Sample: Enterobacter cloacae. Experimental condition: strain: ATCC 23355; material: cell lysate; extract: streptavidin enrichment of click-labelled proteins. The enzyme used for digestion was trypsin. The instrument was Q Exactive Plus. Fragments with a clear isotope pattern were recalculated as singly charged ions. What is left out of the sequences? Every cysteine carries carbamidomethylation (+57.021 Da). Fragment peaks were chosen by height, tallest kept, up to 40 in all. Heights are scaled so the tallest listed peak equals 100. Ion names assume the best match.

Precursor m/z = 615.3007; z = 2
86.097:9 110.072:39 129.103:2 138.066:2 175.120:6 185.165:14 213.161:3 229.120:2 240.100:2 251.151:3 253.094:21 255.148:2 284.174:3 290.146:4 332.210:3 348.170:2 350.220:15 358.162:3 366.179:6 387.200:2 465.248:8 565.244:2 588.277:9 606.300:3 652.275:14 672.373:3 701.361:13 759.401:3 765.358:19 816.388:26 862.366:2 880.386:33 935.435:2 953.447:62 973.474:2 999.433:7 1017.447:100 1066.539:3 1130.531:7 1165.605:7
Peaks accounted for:
mz,ion
175.120,y1 +R
565.244,y4 +EM[+15.9949]N
652.275,y5 +S
765.358,y6 +I
880.386,y7 +D
1017.447,y8 +H
1130.531,y9 +I
213.161,b2 +VI
350.220,b3 +H
465.248,b4 +D
588.277,y5-CH4SO
701.361,y6-CH4SO
816.388,y7-CH4SO
953.447,y8-CH4SO
999.433,y8-H2O
1066.539,y9-CH4SO
332.210,b3-H2O
185.165,a2
606.300,parent-H2O(2+)
229.120,int. DI
251.151,int. IH
253.094,int. HD
366.179,int. IHD
86.097,imm. L/I
110.072,imm. H
Hits:
  VIHDISEM[+15.9949]NR (firm)
PTMs: oxidation on M8
Matched intensity: 91%
Observed mass: 1228.587 Da